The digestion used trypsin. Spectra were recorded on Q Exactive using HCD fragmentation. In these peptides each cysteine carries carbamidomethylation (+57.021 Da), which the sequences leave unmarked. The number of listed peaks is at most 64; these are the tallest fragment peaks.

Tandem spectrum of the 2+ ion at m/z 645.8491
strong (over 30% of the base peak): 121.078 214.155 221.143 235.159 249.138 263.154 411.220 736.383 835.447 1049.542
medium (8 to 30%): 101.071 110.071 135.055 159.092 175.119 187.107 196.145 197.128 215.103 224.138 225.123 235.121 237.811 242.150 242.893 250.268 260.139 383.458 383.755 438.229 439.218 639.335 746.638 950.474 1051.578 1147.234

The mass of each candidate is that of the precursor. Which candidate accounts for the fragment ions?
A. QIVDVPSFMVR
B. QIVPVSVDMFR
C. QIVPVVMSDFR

A

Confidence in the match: confident
Assigned peaks:
m/z 175.119: y1
m/z 639.335: y5
m/z 736.383: y6
m/z 835.447: y7
m/z 950.474: y8
m/z 1049.542: y9
m/z 242.150: b2
m/z 224.138: b2-H2O
m/z 225.123: b2-NH3
m/z 438.229: b4-H2O
m/z 439.218: b4-NH3
m/z 101.071: a1
m/z 214.155: a2
m/z 187.107: int. VD-CO
m/z 197.128: int. VP
m/z 215.103: int. VD
m/z 411.220: int. VDVP